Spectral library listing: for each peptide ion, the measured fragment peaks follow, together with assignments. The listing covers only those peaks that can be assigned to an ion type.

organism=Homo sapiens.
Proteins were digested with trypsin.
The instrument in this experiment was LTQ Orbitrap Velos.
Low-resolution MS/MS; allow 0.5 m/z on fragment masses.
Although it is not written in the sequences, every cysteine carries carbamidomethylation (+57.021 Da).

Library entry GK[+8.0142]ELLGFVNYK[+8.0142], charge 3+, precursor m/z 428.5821
135.99 32 immonium Y
155.06 22 y1
177.02 50 b2-NH3
194.07 39 b2
266.04 138 y4²⁺ or b5-H2O²⁺
275.09 401 b5²⁺
300.12 267 y2-H2O
303.56 111 b6²⁺
339.64 457 y5²⁺
368.14 999 y6²⁺
377.13 420 b7²⁺
415.26 154 y3-NH3
531.28 915 y4
549.33 530 b5
606.33 212 b6
678.34 225 y5
679.33 17 y5 M+1
735.35 626 y6
736.34 68 y6 M+1
753.38 95 b7
Certainty: confident, 98%